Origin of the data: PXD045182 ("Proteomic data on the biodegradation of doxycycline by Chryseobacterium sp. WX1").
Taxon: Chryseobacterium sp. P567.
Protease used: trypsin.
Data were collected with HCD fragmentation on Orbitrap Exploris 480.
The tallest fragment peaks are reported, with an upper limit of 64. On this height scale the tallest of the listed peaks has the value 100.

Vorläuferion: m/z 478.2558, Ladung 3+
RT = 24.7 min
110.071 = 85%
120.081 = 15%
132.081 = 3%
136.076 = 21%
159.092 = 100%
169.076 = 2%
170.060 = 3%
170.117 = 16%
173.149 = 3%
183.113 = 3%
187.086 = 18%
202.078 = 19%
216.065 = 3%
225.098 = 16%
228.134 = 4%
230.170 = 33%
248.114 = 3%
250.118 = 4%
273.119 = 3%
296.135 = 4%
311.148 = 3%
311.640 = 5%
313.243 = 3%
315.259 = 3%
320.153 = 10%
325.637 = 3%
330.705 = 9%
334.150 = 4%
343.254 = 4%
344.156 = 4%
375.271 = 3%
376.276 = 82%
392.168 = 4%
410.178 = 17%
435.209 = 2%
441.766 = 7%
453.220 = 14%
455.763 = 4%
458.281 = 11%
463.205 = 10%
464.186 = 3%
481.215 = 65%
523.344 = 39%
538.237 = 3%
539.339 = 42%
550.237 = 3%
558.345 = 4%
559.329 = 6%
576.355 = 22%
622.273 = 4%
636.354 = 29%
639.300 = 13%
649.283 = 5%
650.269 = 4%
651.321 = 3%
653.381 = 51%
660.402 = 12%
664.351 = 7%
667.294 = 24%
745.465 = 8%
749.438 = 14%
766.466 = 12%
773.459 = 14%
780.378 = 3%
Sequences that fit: {"HSANAWLNYK[TMT6plex]": "99%"}
Modified residues: a TMT 6/10/11-plex tag on K10
Monoisotopic mass: 1431.7462 Da
Error: -0.4 ppm
Explained intensity: 71%
Bonds covered: 8 of 9
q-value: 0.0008
Protein match: TonB-dependent siderophore receptor (EU348_12360, A0A411DNI3)
Residues: 606-615
Observed mass: 1431.746 Da
Matched peaks:
110.071 = 85% "H immonium"
120.081 = 15% "none"
132.081 = 3% "none"
136.076 = 21% "Y immonium"
159.092 = 100% "W immonium"
169.076 = 2% "none"
170.060 = 3% "none"
170.117 = 16% "none"
173.149 = 3% "none"
183.113 = 3% "none"
187.086 = 18% "none"
202.078 = 19% "none"
216.065 = 3% "none"
225.098 = 16% "b2"
228.134 = 4% "int(LN)"
230.170 = 33% "tag ion"
248.114 = 3% "none"
250.118 = 4% "none"
273.119 = 3% "int(SAN)"
296.135 = 4% "b3"
311.148 = 3% "none"
311.640 = 5% "none"
313.243 = 3% "none"
315.259 = 3% "none"
320.153 = 10% "none"
325.637 = 3% "b6-NH3^2+"
330.705 = 9% "none"
334.150 = 4% "b6^2+"
343.254 = 4% "none"
344.156 = 4% "int(SANA)"
375.271 = 3% "none"
376.276 = 82% "y1"
392.168 = 4% "b4-H2O"
410.178 = 17% "b4"
435.209 = 2% "none"
441.766 = 7% "none"
453.220 = 14% "a5"
455.763 = 4% "none"
458.281 = 11% "none"
463.205 = 10% "b5-H2O"
464.186 = 3% "b5-NH3"
481.215 = 65% "b5"
523.344 = 39% "none"
538.237 = 3% "none"
539.339 = 42% "y2"
550.237 = 3% "none"
558.345 = 4% "none"
559.329 = 6% "none"
576.355 = 22% "none"
622.273 = 4% "none"
636.354 = 29% "y3-NH3"
639.300 = 13% "a6"
649.283 = 5% "b6-H2O"
650.269 = 4% "b6-NH3"
651.321 = 3% "none"
653.381 = 51% "y3"
660.402 = 12% "none"
664.351 = 7% "none"
667.294 = 24% "b6"
745.465 = 8% "none"
749.438 = 14% "y4-NH3"
766.466 = 12% "y4"
773.459 = 14% "none"
780.378 = 3% "b7"